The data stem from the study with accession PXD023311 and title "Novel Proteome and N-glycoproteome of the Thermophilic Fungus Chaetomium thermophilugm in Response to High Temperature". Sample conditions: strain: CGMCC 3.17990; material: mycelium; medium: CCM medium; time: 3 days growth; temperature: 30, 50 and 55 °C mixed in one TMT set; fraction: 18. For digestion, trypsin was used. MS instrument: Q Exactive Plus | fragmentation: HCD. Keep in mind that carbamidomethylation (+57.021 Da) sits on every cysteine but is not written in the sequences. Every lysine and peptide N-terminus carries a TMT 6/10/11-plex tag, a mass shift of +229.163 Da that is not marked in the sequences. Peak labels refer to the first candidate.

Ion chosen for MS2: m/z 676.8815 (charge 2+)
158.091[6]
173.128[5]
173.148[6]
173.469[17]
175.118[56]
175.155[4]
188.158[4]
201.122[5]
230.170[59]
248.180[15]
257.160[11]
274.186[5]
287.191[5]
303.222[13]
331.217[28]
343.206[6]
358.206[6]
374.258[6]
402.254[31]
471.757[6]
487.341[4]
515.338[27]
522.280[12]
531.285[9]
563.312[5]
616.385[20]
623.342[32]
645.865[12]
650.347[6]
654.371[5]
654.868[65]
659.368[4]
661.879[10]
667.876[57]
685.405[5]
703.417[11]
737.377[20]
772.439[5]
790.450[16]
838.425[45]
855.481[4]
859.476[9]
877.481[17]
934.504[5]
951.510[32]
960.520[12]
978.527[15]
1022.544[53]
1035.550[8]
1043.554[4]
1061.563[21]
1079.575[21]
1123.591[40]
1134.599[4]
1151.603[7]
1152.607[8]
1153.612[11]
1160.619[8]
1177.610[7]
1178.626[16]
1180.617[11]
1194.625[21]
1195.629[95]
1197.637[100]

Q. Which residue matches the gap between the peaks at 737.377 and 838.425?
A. The difference is 101.048, which corresponds to threonine (T), residue mass 101.048.

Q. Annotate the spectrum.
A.
| m/z | ion |
|---|---|
| 158.09 | y1-NH3 |
| 173.13 | TV-CO internal |
| 175.12 | y1 |
| 201.12 | TV internal |
| 230.17 | tag ion |
| 257.16 | y2-NH3 |
| 274.19 | y2 |
| 303.22 | a1 |
| 331.22 | b1 |
| 358.21 | y3-NH3 |
| 374.26 | a2 |
| 402.25 | b2 |
| 487.34 | a3 |
| 515.34 | b3 |
| 563.31 | y5 |
| 616.39 | b4 |
| 650.35 | y6 |
| 667.88 | precursor-H2O²⁺ |
| 685.41 | b5-H2O |
| 703.42 | b5 |
| 737.38 | y7 |
| 772.44 | b6-H2O |
| 790.45 | b6 |
| 838.43 | y8 |
| 859.48 | b7-H2O |
| 877.48 | b7 |
| 951.51 | y9 |
| 960.52 | b8-H2O |
| 978.53 | b8 |
| 1022.54 | y10 |
| 1061.56 | b9-H2O |
| 1079.58 | b9 |

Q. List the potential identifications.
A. TALTSSSTTVR (confident)

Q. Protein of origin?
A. Ribosomal protein L19 (CTHT_0047080, G0S9T3, Chaetomium thermophilum), residues 21 to 31.

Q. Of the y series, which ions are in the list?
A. y1, y2, y5, y6, y7, y8, y9 and y10.

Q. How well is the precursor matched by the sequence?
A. Calculated m/z 676.8828 implies an error of -1.9 ppm.

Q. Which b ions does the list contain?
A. b1, b2, b3, b4, b5, b6, b7, b8 and b9.